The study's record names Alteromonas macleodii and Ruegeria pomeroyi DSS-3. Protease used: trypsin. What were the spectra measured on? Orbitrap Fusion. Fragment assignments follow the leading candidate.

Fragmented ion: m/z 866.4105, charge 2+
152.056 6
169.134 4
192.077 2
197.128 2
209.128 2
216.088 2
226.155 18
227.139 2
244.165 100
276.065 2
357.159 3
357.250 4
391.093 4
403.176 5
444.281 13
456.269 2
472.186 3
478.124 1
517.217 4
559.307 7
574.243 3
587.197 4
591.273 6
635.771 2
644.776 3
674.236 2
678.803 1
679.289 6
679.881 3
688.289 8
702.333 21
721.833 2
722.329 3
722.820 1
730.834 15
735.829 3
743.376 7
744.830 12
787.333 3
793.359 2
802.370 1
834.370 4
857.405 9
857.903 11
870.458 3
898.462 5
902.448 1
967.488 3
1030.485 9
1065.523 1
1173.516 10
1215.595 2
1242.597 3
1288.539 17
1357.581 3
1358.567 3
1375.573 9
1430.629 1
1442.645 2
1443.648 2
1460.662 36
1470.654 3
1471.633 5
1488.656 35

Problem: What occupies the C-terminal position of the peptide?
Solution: The residue is lysine (K).

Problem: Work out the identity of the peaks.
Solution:
y_2+	244.165
y_3+	357.250
y_4+	444.281
y_5+	559.307
y_7+	834.370
y_9+	1030.485
y_11+	1215.595
y_13++	743.376
b_3+	403.176
b_4+	517.217
b_5+	574.243
b_6+	702.333
b_8+	898.462
b_10+	1173.516
b_11+	1288.539
b_11++	644.776
b_12+	1375.573
b_12++	688.289
b_13+	1488.656
b_13++	744.830
b_14++	793.359
y_2-H2O+	226.155
y_2-NH3+	227.139
b_11-H2O++	635.771
b_12-H2O++	679.289
b_13-H2O+	1470.654
b_13-NH3+	1471.633
b_13-H2O++	735.829
a_8+	870.458
a_13+	1460.662
precursor-H2O++	857.405
precursor-NH3++	857.903
internal PV-CO	169.134
internal PV	197.128
internal C[Carbamidomethyl]D	276.065
internal PVC[Carbamidomethyl]	357.159
internal C[Carbamidomethyl]DD	391.093
internal RNGK	456.269
internal PVC[Carbamidomethyl]D	472.186
internal C[Carbamidomethyl]DDS	478.124

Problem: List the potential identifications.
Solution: MDRNGKPVC[Carbamidomethyl]DDSLPK [confident]

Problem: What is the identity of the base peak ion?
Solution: The annotation at m/z 244.165 is y_2+, which stands for the last 2 residues (PK), charge 1+.

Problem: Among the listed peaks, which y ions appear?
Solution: y2, y3, y4, y5, y7, y9, y11 and y13.

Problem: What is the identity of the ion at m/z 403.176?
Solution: m/z 403.176 is labelled b_3+, which refers to the first 3 residues (MDR), charge 1+.